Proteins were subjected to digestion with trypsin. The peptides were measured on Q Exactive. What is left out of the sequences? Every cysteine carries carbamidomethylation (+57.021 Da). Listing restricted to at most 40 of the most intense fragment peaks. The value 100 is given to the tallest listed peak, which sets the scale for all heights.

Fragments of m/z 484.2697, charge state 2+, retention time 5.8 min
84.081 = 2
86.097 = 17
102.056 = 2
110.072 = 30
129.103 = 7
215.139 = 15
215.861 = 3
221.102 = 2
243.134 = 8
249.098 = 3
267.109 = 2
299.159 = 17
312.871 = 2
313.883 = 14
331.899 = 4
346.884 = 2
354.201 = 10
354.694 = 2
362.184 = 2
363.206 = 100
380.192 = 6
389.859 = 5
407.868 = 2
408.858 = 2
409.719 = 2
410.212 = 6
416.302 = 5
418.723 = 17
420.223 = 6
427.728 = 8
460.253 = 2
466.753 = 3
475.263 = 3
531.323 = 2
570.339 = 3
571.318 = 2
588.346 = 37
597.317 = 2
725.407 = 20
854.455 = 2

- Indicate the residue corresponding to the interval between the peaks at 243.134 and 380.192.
  gap=137.058; residue=histidine (H); residue mass=137.059

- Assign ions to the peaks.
  416.30 -> y3 +RIK, 531.32 -> y4 +D, 588.35 -> y5 +G, 725.41 -> y6 +H, 363.21 -> y6++, 854.46 -> y7 +E, 427.73 -> y7++, 243.13 -> b2 +LE, 380.19 -> b3 +H, 129.10 -> y1-H2O, 570.34 -> y5-H2O, 571.32 -> y5-NH3, 354.20 -> y6-H2O++, 354.69 -> y6-NH3++, 418.72 -> y7-H2O++, 362.18 -> b3-H2O, 215.14 -> a2, 475.26 -> precursor-H2O++, 249.10 -> int(EH-H2O), 267.11 -> int(EH), 84.08 -> Imm-K-NH3, 86.10 -> Imm-L/I, 102.06 -> Imm-E, 110.07 -> Imm-H

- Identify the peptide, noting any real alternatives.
  LEHGDRIK (0.99)

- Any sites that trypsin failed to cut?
  Cleavage did not occur after R6; the total is 1.